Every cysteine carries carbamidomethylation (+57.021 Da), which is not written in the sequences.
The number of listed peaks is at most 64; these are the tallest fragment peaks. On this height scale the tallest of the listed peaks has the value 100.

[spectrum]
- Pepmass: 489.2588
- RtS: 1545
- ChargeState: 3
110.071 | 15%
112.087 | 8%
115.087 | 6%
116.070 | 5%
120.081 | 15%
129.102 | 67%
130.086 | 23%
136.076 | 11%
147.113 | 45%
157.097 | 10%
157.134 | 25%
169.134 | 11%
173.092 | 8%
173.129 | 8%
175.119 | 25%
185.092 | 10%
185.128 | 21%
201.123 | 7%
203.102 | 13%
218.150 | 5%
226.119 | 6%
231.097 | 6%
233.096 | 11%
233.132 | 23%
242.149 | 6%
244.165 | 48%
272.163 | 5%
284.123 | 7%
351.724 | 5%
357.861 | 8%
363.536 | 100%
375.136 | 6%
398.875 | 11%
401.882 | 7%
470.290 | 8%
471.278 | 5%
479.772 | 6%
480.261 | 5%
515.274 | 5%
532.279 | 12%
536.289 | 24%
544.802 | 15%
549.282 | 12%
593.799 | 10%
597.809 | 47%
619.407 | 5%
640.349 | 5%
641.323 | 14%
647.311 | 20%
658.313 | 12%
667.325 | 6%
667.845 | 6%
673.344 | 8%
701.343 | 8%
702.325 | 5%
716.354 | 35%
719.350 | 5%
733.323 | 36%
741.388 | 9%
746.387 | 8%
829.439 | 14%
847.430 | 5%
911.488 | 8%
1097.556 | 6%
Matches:
#1 LASPGEGLHQVTEK (prob. 0.90)
Modified residues: none
Elemental formula: C63H104N18O22
Mass error: -1.8 ppm
Intensity explained: 38%
Backbone bonds with an ion: 6 of 13
From protein: Transcription factor HIVEP2 (Hivep2, Q3UHF7)
Protein's organism: Mus musculus
Observed mass: 1464.755 Da
Order not fixed by the main ion series: L1-A2, G5-E6, G7-L8, H9-E13
Identified fragments:
y1-H2O: 129.102
a3: 244.165
y11++: 597.809
y1: 147.113
a2: 157.134
y1-NH3: 130.086
b2: 185.128
H immonium: 110.071
y12++: 641.323
y10++: 549.282
y11+++: 398.875
y6: 741.388
y8: 911.488
PGE internal: 284.123
y10: 1097.556
b3: 272.163

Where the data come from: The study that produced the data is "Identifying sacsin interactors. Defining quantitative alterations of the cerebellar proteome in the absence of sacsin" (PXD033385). The study's record names Homo sapiens and Mus musculus. Digest: trypsin. The peptide ions were fragmented by HCD.